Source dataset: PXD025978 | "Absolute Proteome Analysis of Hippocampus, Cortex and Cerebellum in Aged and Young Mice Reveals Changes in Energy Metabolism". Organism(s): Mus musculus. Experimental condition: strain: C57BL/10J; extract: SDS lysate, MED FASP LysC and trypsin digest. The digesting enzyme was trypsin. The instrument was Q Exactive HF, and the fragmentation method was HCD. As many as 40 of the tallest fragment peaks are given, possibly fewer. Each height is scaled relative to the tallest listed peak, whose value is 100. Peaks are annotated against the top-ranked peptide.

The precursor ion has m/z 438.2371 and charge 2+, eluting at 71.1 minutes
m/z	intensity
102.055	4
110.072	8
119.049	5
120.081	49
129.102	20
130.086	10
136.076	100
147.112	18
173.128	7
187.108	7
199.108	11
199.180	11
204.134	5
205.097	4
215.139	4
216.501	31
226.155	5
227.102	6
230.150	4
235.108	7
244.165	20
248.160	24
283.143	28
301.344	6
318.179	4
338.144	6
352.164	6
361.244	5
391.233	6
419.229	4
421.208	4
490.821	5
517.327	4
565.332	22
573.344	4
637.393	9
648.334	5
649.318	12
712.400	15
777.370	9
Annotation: 147.11 y1 | 248.16 y2 | 361.24 y3 | 565.33 y5 | 712.40 y6 | 129.10 y1-H2O | 130.09 y1-NH3 | 230.15 y2-H2O | 283.14 a2 | 205.10 int. FG | 215.14 int. IT | 318.18 int. GFI | 352.16 int. FGF | 419.23 int. GFIT | 120.08 Imm-F | 136.08 Imm-Y
Top candidate: YFGFITK (0.99)
Elemental formula: C45H62N8O10; Monoisotopic mass: 874.4589 Da; Precursor mass error: +0.9 ppm; Explained intensity: 62%; Residues the ladder does not order: G3-F4